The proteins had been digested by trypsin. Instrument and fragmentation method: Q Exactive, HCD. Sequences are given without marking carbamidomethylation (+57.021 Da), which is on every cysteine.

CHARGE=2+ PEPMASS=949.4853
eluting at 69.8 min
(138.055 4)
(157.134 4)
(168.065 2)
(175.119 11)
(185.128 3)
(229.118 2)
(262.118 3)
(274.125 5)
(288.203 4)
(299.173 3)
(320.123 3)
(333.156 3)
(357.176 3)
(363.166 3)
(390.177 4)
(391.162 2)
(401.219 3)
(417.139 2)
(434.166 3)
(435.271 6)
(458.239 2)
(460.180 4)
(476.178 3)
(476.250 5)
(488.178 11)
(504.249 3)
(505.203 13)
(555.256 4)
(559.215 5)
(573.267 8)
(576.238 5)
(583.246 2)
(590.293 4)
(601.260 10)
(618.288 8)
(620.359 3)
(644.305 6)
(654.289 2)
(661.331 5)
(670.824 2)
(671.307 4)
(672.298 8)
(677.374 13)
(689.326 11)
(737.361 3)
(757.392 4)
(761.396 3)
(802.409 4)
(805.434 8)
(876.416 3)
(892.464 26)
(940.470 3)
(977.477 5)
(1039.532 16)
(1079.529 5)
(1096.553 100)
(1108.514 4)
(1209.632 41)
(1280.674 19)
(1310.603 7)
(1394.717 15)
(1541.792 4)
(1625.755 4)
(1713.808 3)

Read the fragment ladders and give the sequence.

For precursor m/z 949.4853 and charge 2+: neutral mass 1896.956 Da.

y series, C-terminal end first, starting from the mass of water plus a proton (19.018):
y1 175.119: +156.101 = R
y2 288.203: +113.084 = L/I
y3 435.271: +147.068 = F
y? 677.374: +242.103 = maybe N + Q; order not shown
y? 805.434: +128.060 = Q
y? 892.464: +87.030 = S
y? 1039.532: +147.068 = F
y? 1096.553: +57.021 = G
y? 1209.632: +113.079 = L/I
y? 1280.674: +71.042 = A
y? 1394.717: +114.043 = N
y? 1541.792: +147.075 = F
Spacing between the final y ion and MH+: 356.17 = an open gap

Take a proton (1.007) as the start and read the b series from the N-terminus:
b2 185.128: +184.121 = maybe A + L/I; order not shown
b4 357.176: +172.048 = maybe D + G; order not shown
b5 504.249: +147.073 = F
b6 618.288: +114.039 = N
b7 689.326: +71.038 = A
b8 802.409: +113.083 = L/I

Result: {184.121}{172.048}FNALGFSQ{242.103}FLR, incomplete where a mass is shown. Read L as L or I.

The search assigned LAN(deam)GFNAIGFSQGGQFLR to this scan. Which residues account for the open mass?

Gap 184.121 -> LA (184.121)
Gap 172.048 -> N(deam)G (172.048)
Gap 242.103 -> GGQ (242.102)
Peptide mass: 1896.948 Da (calculated).

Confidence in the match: fairly confident, 85%
Fragment ions:
mz,ion
1096.553,y10
1209.632,y11
892.464,y8
1280.674,y12
1039.532,y9
1394.717,y13
677.374,y6
689.326,b7
175.119,y1
601.260,b6-NH3
672.298,b7-NH3
805.434,y7
618.288,b6
435.271,y3
476.250,a5
1079.529,y10-NH3
661.331,a7
288.203,y2
590.293,a6
802.409,b8
157.134,a2
1541.792,y14
390.177,GFNA internal
320.123,N(deam)GF internal
434.166,N(deam)GFN internal
504.249,b5
185.128,b2
299.173,NAI internal
940.470,precursor-H2O++
363.166,FSQ internal
333.156,FNA internal
357.176,b4
262.118,FN internal
391.162,AN(deam)GF internal